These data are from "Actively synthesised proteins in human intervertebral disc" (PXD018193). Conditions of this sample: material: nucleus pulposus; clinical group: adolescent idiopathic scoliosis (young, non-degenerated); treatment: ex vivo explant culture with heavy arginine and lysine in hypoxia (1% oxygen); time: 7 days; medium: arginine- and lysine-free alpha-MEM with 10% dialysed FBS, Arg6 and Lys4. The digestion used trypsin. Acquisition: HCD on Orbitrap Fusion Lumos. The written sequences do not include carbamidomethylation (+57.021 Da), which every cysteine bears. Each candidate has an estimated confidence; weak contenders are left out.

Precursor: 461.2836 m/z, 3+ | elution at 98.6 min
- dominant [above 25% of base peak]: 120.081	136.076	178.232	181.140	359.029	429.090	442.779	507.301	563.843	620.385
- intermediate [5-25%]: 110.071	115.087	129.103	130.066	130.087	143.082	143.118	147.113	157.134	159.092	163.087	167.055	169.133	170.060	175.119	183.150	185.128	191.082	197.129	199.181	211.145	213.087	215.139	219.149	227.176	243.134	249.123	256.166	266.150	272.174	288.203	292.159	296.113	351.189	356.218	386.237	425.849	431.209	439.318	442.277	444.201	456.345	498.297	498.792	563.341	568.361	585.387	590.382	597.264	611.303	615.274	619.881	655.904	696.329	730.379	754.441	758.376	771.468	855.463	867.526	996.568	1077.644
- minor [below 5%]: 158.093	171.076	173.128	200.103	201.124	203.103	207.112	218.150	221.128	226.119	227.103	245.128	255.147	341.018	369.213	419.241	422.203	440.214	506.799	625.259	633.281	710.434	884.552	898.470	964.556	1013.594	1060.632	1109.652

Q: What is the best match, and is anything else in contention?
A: AALLELWELR[+6.0201]R[+6.0201] (prob. 99%)

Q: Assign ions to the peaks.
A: 181.140 is y1 +R[+6.0201]; 456.345 is y3 +LR[+6.0201]; 585.387 is y4 +E; 771.468 is y5 +W; 386.237 is y5++; 884.552 is y6 +L; 442.779 is y6++; 1013.594 is y7 +E; 507.301 is y7++; 563.843 is y8++ +L; 620.385 is y9++ +L; 655.904 is y10++ +A; 143.082 is b2 +AA; 256.166 is b3 +L; 498.297 is b5 +LE; 439.318 is y3-NH3; 568.361 is y4-NH3; 754.441 is y5-NH3; 867.526 is y6-NH3; 996.568 is y7-NH3; 498.792 is y7-NH3++; 1109.652 is y8-NH3; 115.087 is a2; 157.134 is internal AL-CO; 185.128 is internal AL; 199.181 is internal LL-CO; 215.139 is internal LE-CO; 227.176 is internal LL; 243.134 is internal LE; 356.218 is internal LLE; 159.092 is imm W

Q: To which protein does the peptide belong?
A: Spectrin alpha chain, non-erythrocytic 1 (SPTAN1, Q13813), residues 450 to 460.

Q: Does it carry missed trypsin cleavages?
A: No site was missed.

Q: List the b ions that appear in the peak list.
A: b2, b3 and b5.

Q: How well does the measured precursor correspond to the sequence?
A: The calculated m/z is 461.2833, so the error is +0.7 ppm.